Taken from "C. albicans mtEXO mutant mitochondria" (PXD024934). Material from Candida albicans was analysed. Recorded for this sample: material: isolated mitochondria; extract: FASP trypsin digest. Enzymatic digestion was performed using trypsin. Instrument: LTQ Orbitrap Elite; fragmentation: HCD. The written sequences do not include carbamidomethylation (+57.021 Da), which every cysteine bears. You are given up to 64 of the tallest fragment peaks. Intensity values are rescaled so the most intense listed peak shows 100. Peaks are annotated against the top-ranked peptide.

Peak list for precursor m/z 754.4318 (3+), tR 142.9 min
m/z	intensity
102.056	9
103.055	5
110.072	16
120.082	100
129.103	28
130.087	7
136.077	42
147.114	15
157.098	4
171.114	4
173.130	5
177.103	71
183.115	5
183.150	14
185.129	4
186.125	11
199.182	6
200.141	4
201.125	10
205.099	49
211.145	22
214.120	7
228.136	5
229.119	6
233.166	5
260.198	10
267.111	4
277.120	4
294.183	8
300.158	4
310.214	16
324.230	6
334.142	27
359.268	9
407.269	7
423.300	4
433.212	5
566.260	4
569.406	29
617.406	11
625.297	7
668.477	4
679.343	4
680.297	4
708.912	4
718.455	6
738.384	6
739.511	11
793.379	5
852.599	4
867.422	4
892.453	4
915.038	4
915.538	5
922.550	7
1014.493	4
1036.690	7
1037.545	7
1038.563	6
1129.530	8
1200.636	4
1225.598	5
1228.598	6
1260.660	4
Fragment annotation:
102.056 imm(E)
110.072 imm(H)
120.082 imm(F)
129.103 y1-H2O
130.087 y1-NH3
147.114 y1
171.114 int(AV)
173.130 int(SI-CO)
177.103 a2
183.115 int(SI-H2O)
183.150 int(PI-CO)
185.129 int(AL)
201.125 int(SI)
205.099 b2
211.145 int(PI)
229.119 int(EV)
260.198 y2
267.111 int(HE)
277.120 int(FE)
300.158 int(IDA)
310.214 int(VPI)
334.142 b3
359.268 y3
423.300 int(PIVL)
433.212 b4
569.406 y5
668.477 y6
708.912 y13^2
739.511 y7
852.599 y8
915.038 y17^2
915.538 y17^2 M+1
1036.690 y10
1225.598 b11
Ranking:
- GFEVIDALHENPSIAVPIVLK, good
Modifications: none
Formula: C105H169N25O30
Monoisotopic mass: 2260.2467 Da
Error: +11.9 ppm
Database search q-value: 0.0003
Species: Candida albicans
Measured neutral mass: 2260.274 Da
Order not shown by the fragments: G1-F2, I5-L8, H9-N11, P12-S13, P17-I18